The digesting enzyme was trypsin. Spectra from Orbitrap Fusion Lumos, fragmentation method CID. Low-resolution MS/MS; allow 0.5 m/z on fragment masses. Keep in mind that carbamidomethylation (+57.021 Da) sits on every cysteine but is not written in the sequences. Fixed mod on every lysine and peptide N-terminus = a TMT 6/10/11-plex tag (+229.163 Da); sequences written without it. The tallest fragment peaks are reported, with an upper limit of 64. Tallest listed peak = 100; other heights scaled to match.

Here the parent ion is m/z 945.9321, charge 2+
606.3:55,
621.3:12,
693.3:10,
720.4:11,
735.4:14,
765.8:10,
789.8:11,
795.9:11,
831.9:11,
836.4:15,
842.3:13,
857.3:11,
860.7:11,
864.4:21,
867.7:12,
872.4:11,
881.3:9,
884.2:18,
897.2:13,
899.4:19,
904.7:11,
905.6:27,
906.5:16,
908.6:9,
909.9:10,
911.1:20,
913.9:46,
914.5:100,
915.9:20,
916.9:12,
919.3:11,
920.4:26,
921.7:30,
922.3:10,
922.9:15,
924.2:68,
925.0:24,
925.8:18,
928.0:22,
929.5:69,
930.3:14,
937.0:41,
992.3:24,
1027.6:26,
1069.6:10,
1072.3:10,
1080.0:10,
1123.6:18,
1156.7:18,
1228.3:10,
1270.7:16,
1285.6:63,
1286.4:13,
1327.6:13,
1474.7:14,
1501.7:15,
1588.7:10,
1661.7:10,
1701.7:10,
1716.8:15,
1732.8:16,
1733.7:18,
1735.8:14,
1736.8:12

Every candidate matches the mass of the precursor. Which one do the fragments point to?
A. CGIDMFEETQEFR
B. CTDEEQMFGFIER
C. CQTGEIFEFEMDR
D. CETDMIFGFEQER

B; CTDEEQMFGFIER.

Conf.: firm
Assignments: 606.3: b3, 621.3: y5, 735.4: b4, 836.4: a5, 864.4: b5, 899.4: y7, 937.0: precursor-H2O++, 992.3: b6, 1027.6: y8, 1123.6: b7, 1156.7: y9, 1270.7: b8, 1285.6: y10, 1327.6: b9, 1474.7: b10, 1501.7: y12, 1716.8: b12